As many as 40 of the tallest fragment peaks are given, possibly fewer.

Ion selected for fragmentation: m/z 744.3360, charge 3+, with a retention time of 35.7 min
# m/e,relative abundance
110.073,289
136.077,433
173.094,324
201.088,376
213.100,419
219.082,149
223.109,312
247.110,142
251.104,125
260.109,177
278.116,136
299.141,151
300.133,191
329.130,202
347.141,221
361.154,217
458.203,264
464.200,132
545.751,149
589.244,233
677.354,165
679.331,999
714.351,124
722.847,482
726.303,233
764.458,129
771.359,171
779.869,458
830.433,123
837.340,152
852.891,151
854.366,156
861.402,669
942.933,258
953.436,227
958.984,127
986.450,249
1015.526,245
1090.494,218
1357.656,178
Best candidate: AGMSYYNSPGLHVQHMGTSHG
ID confidence: confident
Molecular formula: C95H139N29O30S2
Monoisotopic mass: 2229.9684 Da
Error: +8.0 ppm
Bond coverage: 14 of 20
Protein match: Coiled-coil domain-containing protein 6 (CCDC6, Q16204)
Species: Homo sapiens
Observed mass: 2229.986 Da
Stretches of unproven order: A1-M3, P9-L11, G17-T18, H20-G21
Fragment annotation:
  110.073 Imm-H
  136.077 Imm-Y
  213.100 y2
  219.082 internal MS
  223.109 internal SY-CO
  251.104 internal SY
  260.109 b3
  278.116 internal YN
  300.133 y3
  329.130 b4-H2O
  347.141 b4
  458.203 y5
  545.751 y10 2+
  589.244 y6
  679.331 y13 2+
  722.847 y14 2+
  726.303 y7
  771.359 y15-NH3 2+
  779.869 y15 2+
  837.340 y8-NH3
  852.891 y16-NH3 2+
  854.366 y8
  861.402 y16 2+
  942.933 y17 2+
  953.436 y9
  986.450 y18 2+
  1090.494 y10
  1357.656 y13

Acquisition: The biological material was derived from Homo sapiens. Fragmentation | HCD.